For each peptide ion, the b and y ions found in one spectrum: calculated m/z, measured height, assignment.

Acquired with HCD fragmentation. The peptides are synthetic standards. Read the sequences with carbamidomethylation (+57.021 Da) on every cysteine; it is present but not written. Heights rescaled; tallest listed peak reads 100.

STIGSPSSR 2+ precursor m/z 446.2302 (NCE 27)
(175.119) 10 y1
(189.087) 20 b2
(223.622) 2 y4(2+)
(267.138) 3 y5(2+)
(349.183) 1 y3
(352.190) 8 y7(2+)
(359.193) 2 b4
(533.268) 16 y5
(590.289) 100 y6
(703.373) 46 y7

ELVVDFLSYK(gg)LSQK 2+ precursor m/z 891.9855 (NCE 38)
(147.113) 6 y1
(243.134) 100 b2
(275.171) 4 y2
(342.202) 29 b3
(362.203) 20 y3
(441.271) 2 b4
(475.287) 22 y4
(556.298) 3 b5
(703.366) 2 b6
(717.425) 23 y5
(880.489) 14 y6
(967.521) 36 y7
(1080.605) 16 y8
(1227.673) 10 y9
(1342.700) 16 y10
(1441.769) 9 y11
(1540.837) 2 y12

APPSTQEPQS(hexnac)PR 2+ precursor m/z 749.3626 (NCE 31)
(169.097) 39 b2
(266.150) 4 b3
(272.172) 4 y2
(353.182) 4 b4
(454.230) 3 b5
(562.283) 2 y3
(582.288) 4 b6
(665.318) 8 y10(2+)
(711.331) 8 b7
(713.844) 100 y11(2+)
(787.394) 25 y5
(916.437) 8 y6
(1044.496) 12 y7
(1145.543) 8 y8
(1232.575) 10 y9
(1329.628) 77 y10

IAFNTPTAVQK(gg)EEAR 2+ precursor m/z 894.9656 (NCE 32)
(175.119) 4 y1
(185.128) 10 b2
(246.156) 5 y2
(332.197) 4 b3
(375.199) 4 y3
(446.240) 2 b4
(504.241) 4 y4
(547.287) 3 b5
(621.826) 14 y10(2+)
(672.349) 3 y11(2+)
(746.379) 8 y5
(874.438) 15 y6
(973.506) 15 y7
(1044.543) 13 y8
(1145.591) 10 y9
(1242.644) 100 y10
(1343.691) 13 y11
(1457.734) 8 y12
(1604.803) 1 y13

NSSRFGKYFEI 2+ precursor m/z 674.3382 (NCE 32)
(132.102) 13 y1
(202.082) 23 b2
(261.145) 11 y2
(389.204) 4 b7(2+)
(408.213) 9 y3
(445.215) 28 b4
(470.735) 45 b8(2+)
(544.270) 39 b9(2+)
(571.276) 3 y4
(573.801) 3 y9(2+)
(592.284) 11 b5
(608.791) 36 b10(2+)
(617.317) 8 y10(2+)
(649.305) 28 b6
(756.393) 4 y6
(777.400) 100 b7
(903.461) 4 y7
(940.464) 55 b8
(1087.532) 21 b9
(1146.594) 8 y9
(1216.575) 7 b10
(1233.626) 3 y10